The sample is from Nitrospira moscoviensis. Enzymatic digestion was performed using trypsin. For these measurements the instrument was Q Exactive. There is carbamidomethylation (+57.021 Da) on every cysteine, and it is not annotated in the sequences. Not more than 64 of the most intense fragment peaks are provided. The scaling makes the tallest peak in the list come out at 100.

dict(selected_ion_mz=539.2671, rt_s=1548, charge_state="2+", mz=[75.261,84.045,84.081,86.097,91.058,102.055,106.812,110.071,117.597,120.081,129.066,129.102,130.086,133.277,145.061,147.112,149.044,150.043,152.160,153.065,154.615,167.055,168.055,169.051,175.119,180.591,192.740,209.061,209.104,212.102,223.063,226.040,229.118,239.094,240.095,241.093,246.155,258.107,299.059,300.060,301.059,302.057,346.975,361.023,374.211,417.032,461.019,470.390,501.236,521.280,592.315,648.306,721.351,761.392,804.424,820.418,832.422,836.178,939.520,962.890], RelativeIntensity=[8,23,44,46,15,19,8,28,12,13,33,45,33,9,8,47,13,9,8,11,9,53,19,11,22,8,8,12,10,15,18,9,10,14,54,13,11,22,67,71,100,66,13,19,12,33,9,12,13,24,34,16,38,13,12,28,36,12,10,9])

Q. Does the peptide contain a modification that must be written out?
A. No, none to report.

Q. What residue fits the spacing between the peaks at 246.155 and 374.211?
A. Gap 128.056: glutamine (Q), residue mass 128.059.

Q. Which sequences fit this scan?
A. EQVEAFQAR [secure, 99%]

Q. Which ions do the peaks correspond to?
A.
| m/z | ion |
|---|---|
| 84.045 | Imm-E-H2O |
| 102.055 | a1 |
| 120.081 | Imm-F |
| 175.119 | y1 |
| 240.095 | b2-H2O |
| 246.155 | y2 |
| 258.107 | b2 |
| 374.211 | y3 |
| 521.280 | y4 |
| 592.315 | y5 |
| 721.351 | y6 |
| 820.418 | y7 |
Looks chimeric with: TRQDFLAVK, 2+, precursor 539.30. Ions: y1 147.112, b4 501.236, b5 648.306, b6 761.392, b7 832.422